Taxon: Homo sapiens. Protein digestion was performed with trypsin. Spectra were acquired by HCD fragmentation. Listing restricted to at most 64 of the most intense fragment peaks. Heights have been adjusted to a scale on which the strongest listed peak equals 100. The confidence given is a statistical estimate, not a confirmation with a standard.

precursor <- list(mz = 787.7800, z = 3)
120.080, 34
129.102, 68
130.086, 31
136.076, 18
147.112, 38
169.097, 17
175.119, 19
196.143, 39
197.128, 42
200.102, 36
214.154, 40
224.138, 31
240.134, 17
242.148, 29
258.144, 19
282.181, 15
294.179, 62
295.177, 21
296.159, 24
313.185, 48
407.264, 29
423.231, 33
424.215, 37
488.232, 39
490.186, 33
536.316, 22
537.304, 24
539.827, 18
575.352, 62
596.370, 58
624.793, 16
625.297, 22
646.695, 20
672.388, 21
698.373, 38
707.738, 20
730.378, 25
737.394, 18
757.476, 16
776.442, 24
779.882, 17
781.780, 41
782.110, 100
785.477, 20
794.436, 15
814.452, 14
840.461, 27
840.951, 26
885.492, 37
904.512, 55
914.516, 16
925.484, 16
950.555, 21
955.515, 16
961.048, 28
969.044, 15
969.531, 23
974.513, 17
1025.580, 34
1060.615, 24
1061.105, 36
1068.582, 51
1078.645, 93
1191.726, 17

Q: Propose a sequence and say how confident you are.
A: QLAQIKEMVELPLRHPALFK (prob. 0.99)

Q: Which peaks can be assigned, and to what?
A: 120.080 (imm(F)); 129.102 (y1-H2O); 130.086 (y1-NH3); 147.112 (y1); 169.097 (internal PA); 200.102 (internal AQ); 214.154 (a2); 224.138 (b2-H2O); 240.134 (internal KE-H2O); 242.148 (b2); 258.144 (internal KE); 282.181 (internal PAL); 294.179 (y2); 295.177 (b3-H2O); 296.159 (b3-NH3); 313.185 (b3); 407.264 (y3); 423.231 (b4-H2O); 424.215 (b4-NH3); 536.316 (b5-H2O); 537.304 (b5-NH3); 539.827 (y9²⁺); 575.352 (y5); 596.370 (y10²⁺); 672.388 (internal PLRHPA); 781.780 (precursor-H2O³⁺); 782.110 (precursor-NH3³⁺); 794.436 (b7-NH3); 840.461 (y14²⁺); 885.492 (b15-NH3²⁺); 904.512 (y15²⁺); 925.484 (b8-NH3); 961.048 (y16²⁺); 969.044 (b17-H2O²⁺); 969.531 (b17-NH3²⁺); 1025.580 (b18-H2O²⁺); 1078.645 (y9); 1191.726 (y10)

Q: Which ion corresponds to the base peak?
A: Peak m/z 782.110 -> precursor-NH3³⁺: the whole peptide after loss of ammonia.

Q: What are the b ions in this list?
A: b2 and b3.

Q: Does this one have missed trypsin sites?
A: 2 missed: after K6 and R14.